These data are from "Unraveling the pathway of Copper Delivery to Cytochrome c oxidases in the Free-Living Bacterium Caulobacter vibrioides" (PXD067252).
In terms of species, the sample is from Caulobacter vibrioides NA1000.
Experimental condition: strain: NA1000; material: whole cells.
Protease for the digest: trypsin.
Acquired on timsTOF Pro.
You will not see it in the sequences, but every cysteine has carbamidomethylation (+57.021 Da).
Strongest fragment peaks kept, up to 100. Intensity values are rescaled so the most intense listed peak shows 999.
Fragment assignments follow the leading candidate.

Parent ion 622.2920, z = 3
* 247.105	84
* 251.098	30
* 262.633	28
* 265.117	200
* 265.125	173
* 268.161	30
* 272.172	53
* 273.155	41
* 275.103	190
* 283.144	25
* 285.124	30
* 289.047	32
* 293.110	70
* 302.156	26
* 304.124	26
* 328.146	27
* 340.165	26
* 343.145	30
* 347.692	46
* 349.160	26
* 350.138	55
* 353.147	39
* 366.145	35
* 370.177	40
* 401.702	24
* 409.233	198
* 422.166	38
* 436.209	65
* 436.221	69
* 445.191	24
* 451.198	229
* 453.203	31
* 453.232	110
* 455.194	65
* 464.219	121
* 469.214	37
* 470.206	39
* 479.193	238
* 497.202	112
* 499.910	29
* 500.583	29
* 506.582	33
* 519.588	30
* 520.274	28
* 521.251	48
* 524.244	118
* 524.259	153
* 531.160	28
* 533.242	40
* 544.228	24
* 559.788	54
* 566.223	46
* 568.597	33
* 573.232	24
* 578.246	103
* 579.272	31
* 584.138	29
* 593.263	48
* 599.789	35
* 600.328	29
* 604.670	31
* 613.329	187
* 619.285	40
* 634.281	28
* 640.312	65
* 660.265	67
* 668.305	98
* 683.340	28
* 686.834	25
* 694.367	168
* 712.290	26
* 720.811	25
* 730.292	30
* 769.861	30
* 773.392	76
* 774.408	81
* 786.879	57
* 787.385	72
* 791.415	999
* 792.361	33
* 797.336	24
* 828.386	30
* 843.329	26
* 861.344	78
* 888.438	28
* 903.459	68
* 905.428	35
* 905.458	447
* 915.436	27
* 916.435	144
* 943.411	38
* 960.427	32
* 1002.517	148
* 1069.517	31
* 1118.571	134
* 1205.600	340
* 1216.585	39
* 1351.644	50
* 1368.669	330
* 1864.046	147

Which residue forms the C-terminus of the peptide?
Arginine (R)

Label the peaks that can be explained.
791.415 = y(7), 905.458 = y(8), 1205.600 = y(11), 1368.669 = y(12), 479.193 = b(4)-H2O, 265.117 = a(2), 409.233 = y(3), 275.103 = b(2)-H2O, 694.367 = y(6), 524.259 = y(4), 1118.571 = y(10), 497.202 = b(4), 453.232 = y(8)++, 861.344 = b(7), 773.392 = y(7)-H2O, 787.385 = y(14)++ 13C, 293.110 = b(2), 660.265 = b(5), 455.194 = GFYS internal, 786.879 = y(14)++, 350.138 = b(3), 559.788 = y(10)++, 272.172 = y(2), 1351.644 = y(12)-NH3, 347.692 = y(6)++, 960.427 = b(8), 262.633 = y(4)++, 888.438 = y(8)-NH3, 843.329 = b(7)-H2O

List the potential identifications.
EYGFYSNVNPAVDHPR
How sure: high, 99%

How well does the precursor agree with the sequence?
Theoretical m/z = 622.2919, thus error = +0.1 ppm.

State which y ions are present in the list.
y2, y3, y4, y6, y7, y8, y10, y11, y12 and y14.

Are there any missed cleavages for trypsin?
There are none.